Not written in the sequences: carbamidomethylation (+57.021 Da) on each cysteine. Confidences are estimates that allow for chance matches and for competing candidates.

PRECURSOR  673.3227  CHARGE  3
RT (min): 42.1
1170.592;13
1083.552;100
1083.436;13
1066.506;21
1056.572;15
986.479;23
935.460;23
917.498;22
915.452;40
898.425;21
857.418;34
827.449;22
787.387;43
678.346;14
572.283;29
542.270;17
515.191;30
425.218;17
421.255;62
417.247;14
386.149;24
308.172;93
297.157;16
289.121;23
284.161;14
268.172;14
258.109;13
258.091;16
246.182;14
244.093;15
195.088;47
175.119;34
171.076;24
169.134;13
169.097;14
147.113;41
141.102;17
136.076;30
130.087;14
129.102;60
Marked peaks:
- 175.12: y1 +R
- 425.22: y3 +YS
- 572.28: y4 +F
- 787.39: y6 +NT
- 986.48: y8 +AQ
- 542.27: y9 2+ +P
- 195.09: b2 +GH
- 308.17: b3 +I
- 421.26: b4 +L
- 678.35: b6 +PC
- 1066.51: y9-NH3
- 297.16: internal PAQ
- 386.15: internal PCQ
- 515.19: internal PCQE
- 136.08: Imm-Y
Sequence: GHILPCQEPAQNTFYSR - confident, 99%
Modified residues: only the fixed ones
Precursor mass error: -0.7 ppm
Protein: Sucrase-isomaltase, intestinal (SI, P14410)
Position in protein: 1688-1704
Measured neutral mass: 2016.946 Da
Order not shown by the fragments: G1-H2, P5-C6, Q7-E8, A10-Q11, N12-T13, Y15-S16

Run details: The biological material was derived from Homo sapiens. Sample conditions: clinical group: histologically normal; time: fetal; material: gut; extract: basic reversed-phase peptide fractionation; method: basic reversed-phase fractionation, LTQ Orbitrap Elite; fraction: 08. MS2 fragmentation method: HCD.